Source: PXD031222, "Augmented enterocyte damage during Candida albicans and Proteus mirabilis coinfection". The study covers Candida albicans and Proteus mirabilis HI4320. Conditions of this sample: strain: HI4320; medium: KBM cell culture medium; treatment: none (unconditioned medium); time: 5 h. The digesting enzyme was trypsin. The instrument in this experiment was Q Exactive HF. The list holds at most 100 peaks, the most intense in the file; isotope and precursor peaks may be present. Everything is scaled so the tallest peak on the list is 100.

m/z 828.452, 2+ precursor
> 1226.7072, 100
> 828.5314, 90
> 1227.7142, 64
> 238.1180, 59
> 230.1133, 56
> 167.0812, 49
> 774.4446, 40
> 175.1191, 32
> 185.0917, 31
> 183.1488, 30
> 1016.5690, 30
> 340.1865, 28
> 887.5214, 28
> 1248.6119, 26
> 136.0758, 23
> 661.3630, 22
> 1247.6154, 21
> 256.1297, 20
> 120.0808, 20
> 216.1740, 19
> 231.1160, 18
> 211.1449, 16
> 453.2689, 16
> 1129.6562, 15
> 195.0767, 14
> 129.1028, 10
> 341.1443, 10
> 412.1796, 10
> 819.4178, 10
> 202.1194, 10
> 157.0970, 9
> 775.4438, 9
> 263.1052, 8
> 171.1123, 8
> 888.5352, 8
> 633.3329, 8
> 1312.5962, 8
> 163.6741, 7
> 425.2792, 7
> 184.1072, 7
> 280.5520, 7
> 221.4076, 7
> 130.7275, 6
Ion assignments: 175.12 y1 +R, 661.36 y6, 774.44 y7 +I, 887.52 y8 +I, 1016.57 y9 +E, 1129.66 y10 +I, 1226.71 y11 +P, 341.14 b4-H2O, 412.18 b5-H2O, 238.12 int(PSA-H2O), 256.13 int(PSA), 340.19 int(PIE), 453.27 int(PIEI), 775.44 y7 M+1, 1227.71 y11 M+1
Suggested sequence: SSPSAPIEIISQSIAR (fairly confident, 90%)
Backbone bonds with an ion: 7 of 15
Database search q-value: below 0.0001
From protein: Transcriptional regulator (PMI1700, B4EYZ7)
Taxon: Proteus mirabilis
Order not fixed by the main ion series: S1-A5, S11-A15